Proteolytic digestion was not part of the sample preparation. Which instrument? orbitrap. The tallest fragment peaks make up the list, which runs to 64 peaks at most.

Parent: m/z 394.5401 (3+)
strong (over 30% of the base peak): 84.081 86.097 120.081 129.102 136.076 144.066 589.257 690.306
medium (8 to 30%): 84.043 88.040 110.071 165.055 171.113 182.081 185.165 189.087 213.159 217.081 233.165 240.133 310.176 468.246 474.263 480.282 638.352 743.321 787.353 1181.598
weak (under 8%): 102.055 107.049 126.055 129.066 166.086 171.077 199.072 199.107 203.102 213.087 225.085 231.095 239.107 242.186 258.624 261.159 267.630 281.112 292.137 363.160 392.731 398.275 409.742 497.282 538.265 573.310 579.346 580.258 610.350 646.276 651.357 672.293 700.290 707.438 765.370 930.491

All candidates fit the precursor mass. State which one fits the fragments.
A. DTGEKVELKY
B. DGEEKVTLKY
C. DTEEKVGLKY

Best fit: C
b and y ions matched to peaks: 3 for A, 2 for B and 6 for C.

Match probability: 0.99
Fragment assignments: immonium E-18 (84.043), immonium K-17 (84.081), immonium L/I (86.097), a1 (88.040), immonium E (102.055), immonium Y (136.076), y1 (182.081), a2 (189.087), b2-18 (199.072), b2 (217.081), y2 (310.176), int(KVGL) (398.275), y7-18^2+ (409.742), y8-18^2+ (474.263), y4 (480.282), y5 (579.346), y6 (707.438), precursor (1181.598)